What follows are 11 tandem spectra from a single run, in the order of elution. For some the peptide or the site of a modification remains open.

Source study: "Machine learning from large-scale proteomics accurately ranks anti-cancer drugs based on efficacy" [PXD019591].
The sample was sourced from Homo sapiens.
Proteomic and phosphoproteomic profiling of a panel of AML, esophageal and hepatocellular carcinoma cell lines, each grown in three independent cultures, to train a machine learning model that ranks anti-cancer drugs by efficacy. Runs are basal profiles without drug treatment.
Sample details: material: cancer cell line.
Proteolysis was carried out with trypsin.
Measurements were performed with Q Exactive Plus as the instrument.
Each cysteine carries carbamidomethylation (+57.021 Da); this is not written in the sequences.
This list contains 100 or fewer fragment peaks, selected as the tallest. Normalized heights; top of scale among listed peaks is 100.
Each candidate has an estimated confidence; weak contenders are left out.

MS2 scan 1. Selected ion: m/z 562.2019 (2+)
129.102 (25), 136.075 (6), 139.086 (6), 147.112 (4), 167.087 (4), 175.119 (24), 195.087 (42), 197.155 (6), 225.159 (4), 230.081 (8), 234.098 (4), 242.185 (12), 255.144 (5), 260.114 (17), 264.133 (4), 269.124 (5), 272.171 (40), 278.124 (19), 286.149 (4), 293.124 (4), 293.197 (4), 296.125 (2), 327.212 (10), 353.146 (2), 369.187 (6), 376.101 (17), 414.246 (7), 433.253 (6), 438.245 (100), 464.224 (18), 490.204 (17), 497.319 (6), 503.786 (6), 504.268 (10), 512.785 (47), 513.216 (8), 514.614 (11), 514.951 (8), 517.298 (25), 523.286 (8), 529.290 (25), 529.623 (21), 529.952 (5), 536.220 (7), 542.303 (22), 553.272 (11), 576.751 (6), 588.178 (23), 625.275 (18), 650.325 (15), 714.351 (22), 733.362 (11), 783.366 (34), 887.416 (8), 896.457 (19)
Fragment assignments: y1 at 175.119, b2 at 195.087, y2-NH3 at 255.144, y2 at 272.171, b3-H3PO4 at 278.124, b3 at 376.101, y4-H3PO4 at 438.245, b5-H3PO4 at 490.204, parent-H3PO4(2+) at 513.216, y4 at 536.220, y5-H3PO4 at 553.272, b5 at 588.178, y6-H3PO4 at 650.325
Proposed peptide: HGT[Phospho]PDPS[Phospho]PR
Conf.: 99%
Precursor mass error: -0.4 ppm | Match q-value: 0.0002

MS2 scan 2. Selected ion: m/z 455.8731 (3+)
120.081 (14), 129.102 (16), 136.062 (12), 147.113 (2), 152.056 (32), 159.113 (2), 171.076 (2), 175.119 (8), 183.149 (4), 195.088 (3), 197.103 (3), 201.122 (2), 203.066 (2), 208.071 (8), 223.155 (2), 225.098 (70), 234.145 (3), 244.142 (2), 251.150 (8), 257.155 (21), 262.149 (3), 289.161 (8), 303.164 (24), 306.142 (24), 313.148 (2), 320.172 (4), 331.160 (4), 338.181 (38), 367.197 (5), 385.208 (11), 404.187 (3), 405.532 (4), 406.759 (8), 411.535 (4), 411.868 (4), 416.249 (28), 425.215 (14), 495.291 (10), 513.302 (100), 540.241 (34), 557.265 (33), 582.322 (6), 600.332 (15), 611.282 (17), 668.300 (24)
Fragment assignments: y1-H2O at 129.102, y1 at 147.113, a2 at 197.103, internal IS at 201.122, internal SD at 203.066, internal HI-CO at 223.155, b2 at 225.098, y2 at 234.145, internal HI at 251.150, y5-H3PO4(2+) at 257.155, y3-H3PO4 at 303.164, y5(2+) at 306.142, internal QSP at 313.148, b3-H2O at 320.172, b3 at 338.181, y4-H3PO4 at 416.249, b4 at 425.215, y5-H3PO4 at 513.302, b5 at 540.241, y6-H3PO4 at 600.332, y5 at 611.282, b6 at 668.300
Proposed peptide: SHISDQSPLS[Phospho]SK
Conf.: 85%
Lower-ranked matches: SHISDQSPLSS[Phospho]K (10%)
Precursor mass error: +0.1 ppm | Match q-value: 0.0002

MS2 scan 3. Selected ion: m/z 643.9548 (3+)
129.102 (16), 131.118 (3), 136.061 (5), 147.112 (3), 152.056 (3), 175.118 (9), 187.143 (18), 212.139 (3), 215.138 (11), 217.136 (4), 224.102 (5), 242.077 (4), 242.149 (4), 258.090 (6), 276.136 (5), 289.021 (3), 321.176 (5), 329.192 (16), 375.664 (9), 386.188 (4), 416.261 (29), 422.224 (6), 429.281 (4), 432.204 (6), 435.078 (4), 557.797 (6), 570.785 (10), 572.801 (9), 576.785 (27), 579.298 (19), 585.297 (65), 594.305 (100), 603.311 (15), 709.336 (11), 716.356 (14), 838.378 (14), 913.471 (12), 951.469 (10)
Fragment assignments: y1-H2O at 129.102, y1 at 147.112, y3 at 321.176, internal PCK at 386.188, y4 at 422.224, y6 at 594.305, y7 at 709.336, y8 at 838.378, y9 at 951.469
Proposed peptide: IPCKSS[Phospho]PELEDTATSSK
Conf.: 70%
Lower-ranked matches: IPCKS[Phospho]SPELEDTATSSK (15%)

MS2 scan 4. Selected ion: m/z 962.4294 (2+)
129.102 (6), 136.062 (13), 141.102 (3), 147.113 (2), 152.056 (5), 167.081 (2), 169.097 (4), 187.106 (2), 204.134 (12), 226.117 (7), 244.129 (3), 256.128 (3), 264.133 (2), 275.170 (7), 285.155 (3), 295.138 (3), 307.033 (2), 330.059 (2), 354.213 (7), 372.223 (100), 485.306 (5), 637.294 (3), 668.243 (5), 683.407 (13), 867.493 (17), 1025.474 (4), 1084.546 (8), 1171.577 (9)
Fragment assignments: y1-H2O at 129.102, y1 at 147.113, b2-H2O at 169.097, b2 at 187.106, y2 at 204.134, internal PQ at 226.117, b3-H2O at 256.128, y3 at 275.170, y4-H2O at 354.213, y4 at 372.223, y5 at 485.306, y7 at 683.407, y9 at 867.493, y11 at 1084.546, y12 at 1171.577
Proposed peptide: VSSSS[Phospho]PQSGCPSPTIPAGK
Conf.: 55%
Lower-ranked matches: VSS[Phospho]SSPQSGCPSPTIPAGK (15%); VS[Phospho]SSSPQSGCPSPTIPAGK (15%); VSSS[Phospho]SPQSGCPSPTIPAGK (10%)

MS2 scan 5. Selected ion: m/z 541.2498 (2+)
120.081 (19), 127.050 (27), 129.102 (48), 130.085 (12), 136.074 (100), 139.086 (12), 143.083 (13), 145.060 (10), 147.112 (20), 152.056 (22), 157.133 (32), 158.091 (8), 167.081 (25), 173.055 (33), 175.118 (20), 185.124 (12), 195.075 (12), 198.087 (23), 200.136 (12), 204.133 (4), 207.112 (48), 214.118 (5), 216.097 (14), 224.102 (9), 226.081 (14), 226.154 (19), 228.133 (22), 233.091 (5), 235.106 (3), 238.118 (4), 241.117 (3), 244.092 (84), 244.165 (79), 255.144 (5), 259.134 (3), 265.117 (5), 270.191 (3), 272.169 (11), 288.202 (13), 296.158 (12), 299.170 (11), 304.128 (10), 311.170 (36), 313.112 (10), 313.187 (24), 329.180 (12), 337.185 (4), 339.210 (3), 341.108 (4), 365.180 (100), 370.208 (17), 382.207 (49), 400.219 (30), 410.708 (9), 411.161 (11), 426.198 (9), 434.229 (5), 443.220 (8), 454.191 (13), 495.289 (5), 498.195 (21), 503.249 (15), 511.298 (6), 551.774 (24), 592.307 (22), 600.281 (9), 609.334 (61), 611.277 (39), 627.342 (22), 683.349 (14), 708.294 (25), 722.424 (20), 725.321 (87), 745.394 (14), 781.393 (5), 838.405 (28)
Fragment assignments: y1-H2O at 129.102, y1-NH3 at 130.085, a2 at 145.060, y1 at 147.112, b2 at 173.055, a3 at 216.097, b3-H2O at 226.081, y2-H2O at 226.154, b3 at 244.092, y2 at 244.165, internal ALN at 299.170, y3-H3PO4 at 313.187, y4-H3PO4 at 400.219, y3 at 411.161, b5-NH3 at 454.191, y4 at 498.195, y5 at 611.277, y6-H3PO4 at 627.342, y6-NH3 at 708.294, y6 at 725.321, y7 at 838.405
Proposed peptide: GDALNLSS[Phospho]PK
Conf.: 99%
Precursor mass error: -0.2 ppm | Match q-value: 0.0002

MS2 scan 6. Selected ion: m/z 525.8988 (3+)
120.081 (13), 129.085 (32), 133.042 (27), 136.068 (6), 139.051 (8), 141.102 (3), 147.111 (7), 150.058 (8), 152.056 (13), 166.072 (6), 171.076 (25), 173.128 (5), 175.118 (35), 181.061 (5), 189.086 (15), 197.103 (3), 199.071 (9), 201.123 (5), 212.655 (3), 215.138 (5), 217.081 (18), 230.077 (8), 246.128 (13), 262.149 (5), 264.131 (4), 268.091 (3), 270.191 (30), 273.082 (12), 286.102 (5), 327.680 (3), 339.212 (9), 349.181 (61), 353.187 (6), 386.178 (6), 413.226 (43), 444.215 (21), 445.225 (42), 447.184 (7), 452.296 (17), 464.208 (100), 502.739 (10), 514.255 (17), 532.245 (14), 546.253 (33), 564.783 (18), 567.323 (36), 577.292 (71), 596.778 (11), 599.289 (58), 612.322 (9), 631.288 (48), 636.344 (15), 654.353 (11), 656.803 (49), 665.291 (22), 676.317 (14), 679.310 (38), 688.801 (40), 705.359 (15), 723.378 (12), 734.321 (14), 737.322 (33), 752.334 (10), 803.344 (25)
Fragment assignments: imm. C(cam) at 133.042, y1 at 175.118, y2 at 262.149, b2 at 270.191, b6-H3PO4(2+) at 327.680, b3-H3PO4 at 339.212, y3 at 349.181, y4-NH3 at 447.184, b4-H3PO4 at 452.296, y4 at 464.208, b5-H3PO4 at 567.323, y5 at 577.292, b6-H3PO4 at 654.353, b6-H2O at 734.321, y6 at 737.322, b6 at 752.334
Proposed peptide: RLS[Phospho]LDSSCLDSSR
Conf.: 99%
Precursor mass error: -0.9 ppm | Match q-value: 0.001

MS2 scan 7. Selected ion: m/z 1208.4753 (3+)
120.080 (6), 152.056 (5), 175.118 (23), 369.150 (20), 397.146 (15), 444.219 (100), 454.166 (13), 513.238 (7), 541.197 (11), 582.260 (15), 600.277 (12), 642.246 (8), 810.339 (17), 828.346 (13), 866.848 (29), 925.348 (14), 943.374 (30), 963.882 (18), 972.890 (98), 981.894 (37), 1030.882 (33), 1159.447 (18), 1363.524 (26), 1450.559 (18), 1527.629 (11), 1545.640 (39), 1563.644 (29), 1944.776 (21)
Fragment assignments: imm. F at 120.080, y1 at 175.118, a4 at 369.150, b4 at 397.146, y4 at 444.219, b5 at 454.166, y5-H3PO4 at 513.238, b6 at 541.197, y6-H3PO4 at 600.277, b7 at 642.246, b9-H2O at 810.339, b9 at 828.346, b10 at 943.374, y19-H3PO4(2+) at 981.894, y19(2+) at 1030.882, b12 at 1159.447, b14 at 1363.524, b15 at 1450.559, b16-H2O at 1545.640, b16 at 1563.644
Proposed peptide: DSGHGSTSVDSEGFSIPDTGSHCSSEYAASS[Phospho]PGDR
Conf.: 85%
Lower-ranked matches: something else (15%)
Precursor mass error: -0.6 ppm

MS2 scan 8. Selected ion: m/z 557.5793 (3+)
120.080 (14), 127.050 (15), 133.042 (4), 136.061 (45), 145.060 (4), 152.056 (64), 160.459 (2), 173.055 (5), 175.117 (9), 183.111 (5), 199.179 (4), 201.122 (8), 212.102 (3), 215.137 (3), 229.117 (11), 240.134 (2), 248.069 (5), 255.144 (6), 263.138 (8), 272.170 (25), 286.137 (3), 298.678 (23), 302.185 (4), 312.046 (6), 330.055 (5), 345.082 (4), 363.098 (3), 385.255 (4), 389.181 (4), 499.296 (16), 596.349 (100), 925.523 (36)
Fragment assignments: imm. F at 120.080, imm. C(cam) at 133.042, a2 at 145.060, b2 at 173.055, y1 at 175.117, internal DL-CO at 201.122, internal PN at 212.102, internal DL at 229.117, internal SC at 248.069, y2-NH3 at 255.144, y2 at 272.170, b3 at 286.137, y5(2+) at 298.678, internal DSC-H2O at 345.082, internal DSC at 363.098, y3 at 385.255, y4 at 499.296, y5 at 596.349, y8-H3PO4 at 925.523
Proposed peptide: GDLDSCFS[Phospho]LPNIPR
Conf.: 95%
Precursor mass error: -0.6 ppm

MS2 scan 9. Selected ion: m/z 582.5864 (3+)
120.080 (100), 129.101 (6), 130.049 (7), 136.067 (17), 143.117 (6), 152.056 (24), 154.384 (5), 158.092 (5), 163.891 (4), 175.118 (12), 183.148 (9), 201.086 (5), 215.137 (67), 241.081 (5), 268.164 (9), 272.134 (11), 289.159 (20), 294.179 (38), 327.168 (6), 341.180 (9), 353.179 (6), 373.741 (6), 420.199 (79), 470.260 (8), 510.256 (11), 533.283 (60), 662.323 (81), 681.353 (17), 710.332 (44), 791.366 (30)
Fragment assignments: imm. F at 120.080, y1-NH3 at 158.092, y1 at 175.118, internal EA at 201.086, y2-NH3 at 272.134, y2 at 289.159, b3-H3PO4 at 294.179, y3 at 420.199, b5-H3PO4 at 510.256, y4 at 533.283, y5 at 662.323, b7-H3PO4 at 710.332, y6 at 791.366
Proposed peptide: T[Phospho]PLSEAEFEEIMNR
Conf.: 95%
Precursor mass error: -0.3 ppm | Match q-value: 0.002

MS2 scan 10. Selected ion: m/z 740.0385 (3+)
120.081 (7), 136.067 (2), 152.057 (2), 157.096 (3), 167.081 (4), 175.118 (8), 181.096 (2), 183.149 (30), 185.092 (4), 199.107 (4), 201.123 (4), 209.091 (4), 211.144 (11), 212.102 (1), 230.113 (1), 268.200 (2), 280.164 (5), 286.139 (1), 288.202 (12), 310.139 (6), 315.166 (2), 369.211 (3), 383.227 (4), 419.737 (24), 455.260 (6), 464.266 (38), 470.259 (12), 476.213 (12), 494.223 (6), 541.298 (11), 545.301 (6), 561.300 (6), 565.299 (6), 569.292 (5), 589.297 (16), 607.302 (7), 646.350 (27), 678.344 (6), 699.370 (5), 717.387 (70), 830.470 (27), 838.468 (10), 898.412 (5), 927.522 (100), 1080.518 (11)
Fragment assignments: internal PS-CO at 157.096, internal PS-H2O at 167.081, y1 at 175.118, internal LP-CO at 183.149, internal PS at 185.092, a2 at 199.107, internal SI at 201.123, b2-H2O at 209.091, internal LP at 211.144, internal TQ-H2O at 212.102, internal TQ at 230.113, internal TPS at 286.139, y2 at 288.202, b3-H2O at 310.139, y5-NH3(2+) at 315.166, internal PSIA at 369.211, internal PIAT at 383.227, y8-H2O(2+) at 455.260, y8(2+) at 464.266, b5-H2O at 494.223, y4 at 545.301, b6-H2O at 607.302, y5 at 646.350, b7-H2O at 678.344, y6-H2O at 699.370, y6 at 717.387, y7 at 830.470, b9 at 898.412, y8 at 927.522, b11-H3PO4 at 1080.518
Proposed peptide: EPTPSIASDIS[Phospho]LPIATQELR
Conf.: 65%
Lower-ranked matches: EPT[Phospho]PSIASDISLPIATQELR (15%); EPTPS[Phospho]IASDISLPIATQELR (5%); something else (15%)

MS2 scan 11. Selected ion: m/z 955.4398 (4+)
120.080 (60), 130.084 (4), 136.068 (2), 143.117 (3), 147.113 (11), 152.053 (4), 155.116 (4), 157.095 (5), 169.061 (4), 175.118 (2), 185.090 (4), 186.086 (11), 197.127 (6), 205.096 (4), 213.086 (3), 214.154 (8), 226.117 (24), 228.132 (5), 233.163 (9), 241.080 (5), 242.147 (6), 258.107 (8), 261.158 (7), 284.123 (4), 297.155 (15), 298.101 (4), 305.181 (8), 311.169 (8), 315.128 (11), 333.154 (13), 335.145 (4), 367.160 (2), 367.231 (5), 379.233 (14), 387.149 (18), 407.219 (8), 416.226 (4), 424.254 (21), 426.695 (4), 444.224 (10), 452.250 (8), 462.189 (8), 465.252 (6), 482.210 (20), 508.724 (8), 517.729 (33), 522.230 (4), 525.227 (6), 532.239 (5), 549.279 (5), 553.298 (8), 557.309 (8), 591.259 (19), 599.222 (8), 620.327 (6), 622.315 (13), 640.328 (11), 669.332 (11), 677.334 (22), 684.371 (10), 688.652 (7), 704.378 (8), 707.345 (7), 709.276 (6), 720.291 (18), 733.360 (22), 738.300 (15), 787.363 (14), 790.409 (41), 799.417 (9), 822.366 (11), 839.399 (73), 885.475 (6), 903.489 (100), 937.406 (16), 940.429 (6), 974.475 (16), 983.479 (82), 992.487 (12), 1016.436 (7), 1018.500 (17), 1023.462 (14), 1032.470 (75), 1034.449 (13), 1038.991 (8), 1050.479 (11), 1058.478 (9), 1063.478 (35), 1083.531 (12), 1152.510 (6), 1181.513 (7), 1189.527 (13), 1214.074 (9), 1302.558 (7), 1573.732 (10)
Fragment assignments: imm. F at 120.080, y1-NH3 at 130.084, y1 at 147.113, internal GV at 157.095, internal PS at 185.090, internal GQ at 186.086, internal FG at 205.096, internal DP at 213.086, a2 at 214.154, internal PQ at 226.117, internal FL-CO at 233.163, b2 at 242.147, internal QE at 258.107, internal FL at 261.158, internal PQA at 297.155, y3 at 305.181, b3-H3PO4 at 311.169, internal GQE at 315.128, internal FGQ at 333.154, internal PSSD at 387.149, b4-H3PO4 at 424.254, internal PQAF at 444.224, y4 at 452.250, b4 at 522.230, y5 at 553.298, internal PQAFL at 557.309, b5-H2O at 591.259, b6-H3PO4 at 640.328, y12(2+) at 669.332, y14-H3PO4(2+) at 684.371, y20(3+) at 688.652, internal PQAFLF at 704.378, b6-H2O at 720.291, y14(2+) at 733.360, b6 at 738.300, y16-H3PO4(2+) at 790.409, y16(2+) at 839.399, y9-H2O at 885.475, y9 at 903.489, y18(2+) at 940.429, y20-H3PO4(2+) at 983.479, b9-H2O at 1016.436, y20-H2O(2+) at 1023.462, y20(2+) at 1032.470, b9 at 1034.449, b10-H3PO4 at 1083.531, y22-NH3(2+) at 1152.510, b10 at 1181.513, y23(2+) at 1189.527, y24-H3PO4(2+) at 1214.074
Proposed peptide: QIS[Phospho]ISEPQAFLFGQEPSSDPDGAPRT[Phospho]PPGVTFSAK
Conf.: 95%
Precursor mass error: +0.6 ppm | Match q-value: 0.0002